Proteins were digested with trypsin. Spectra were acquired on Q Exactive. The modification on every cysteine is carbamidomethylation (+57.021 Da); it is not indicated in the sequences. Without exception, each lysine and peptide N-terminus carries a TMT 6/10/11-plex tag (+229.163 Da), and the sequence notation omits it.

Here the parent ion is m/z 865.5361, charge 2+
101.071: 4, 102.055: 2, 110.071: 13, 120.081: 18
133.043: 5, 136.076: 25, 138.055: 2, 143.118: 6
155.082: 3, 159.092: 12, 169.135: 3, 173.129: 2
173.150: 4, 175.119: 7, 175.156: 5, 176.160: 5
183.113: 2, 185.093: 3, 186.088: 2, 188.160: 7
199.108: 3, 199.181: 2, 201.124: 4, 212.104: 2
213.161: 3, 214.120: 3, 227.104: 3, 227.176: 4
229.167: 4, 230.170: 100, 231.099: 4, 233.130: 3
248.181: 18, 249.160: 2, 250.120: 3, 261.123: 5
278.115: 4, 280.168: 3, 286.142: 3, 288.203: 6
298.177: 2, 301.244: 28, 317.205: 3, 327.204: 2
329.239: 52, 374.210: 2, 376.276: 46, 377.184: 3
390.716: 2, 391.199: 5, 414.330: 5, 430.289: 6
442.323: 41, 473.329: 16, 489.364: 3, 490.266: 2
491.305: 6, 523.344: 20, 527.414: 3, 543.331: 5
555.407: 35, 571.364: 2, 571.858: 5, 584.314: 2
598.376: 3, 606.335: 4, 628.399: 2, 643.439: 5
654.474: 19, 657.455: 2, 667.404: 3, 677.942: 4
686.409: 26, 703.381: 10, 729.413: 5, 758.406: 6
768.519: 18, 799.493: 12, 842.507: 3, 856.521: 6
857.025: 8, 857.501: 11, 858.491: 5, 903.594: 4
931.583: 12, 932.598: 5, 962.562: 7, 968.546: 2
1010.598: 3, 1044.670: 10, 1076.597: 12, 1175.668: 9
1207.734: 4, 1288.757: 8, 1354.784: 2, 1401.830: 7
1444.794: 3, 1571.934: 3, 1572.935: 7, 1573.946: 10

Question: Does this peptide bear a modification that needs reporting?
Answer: No, nothing to report.

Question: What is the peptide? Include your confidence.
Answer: VILVNYIYFK (confident)

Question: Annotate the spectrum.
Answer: 376.276 y1 | 523.344 y2 | 686.409 y3 | 799.493 y4 | 962.562 y5 | 1076.597 y6 | 1175.668 y7 | 1288.757 y8 | 1401.830 y9 | 329.239 b1 | 442.323 b2 | 555.407 b3 | 654.474 b4 | 768.519 b5 | 931.583 b6 | 1044.670 b7 | 1207.734 b8 | 1354.784 b9 | 301.244 a1 | 414.330 a2 | 527.414 a3 | 857.025 precursor-NH3 2+ | 199.181 int IL-CO | 213.161 int LV | 214.120 int VN | 227.176 int IL | 250.120 int NY-CO | 278.115 int NY | 327.204 int LVN | 377.184 int VNY | 391.199 int NYI | 490.266 int LVNY | 120.081 F immonium | 136.076 Y immonium | 230.170 intact tag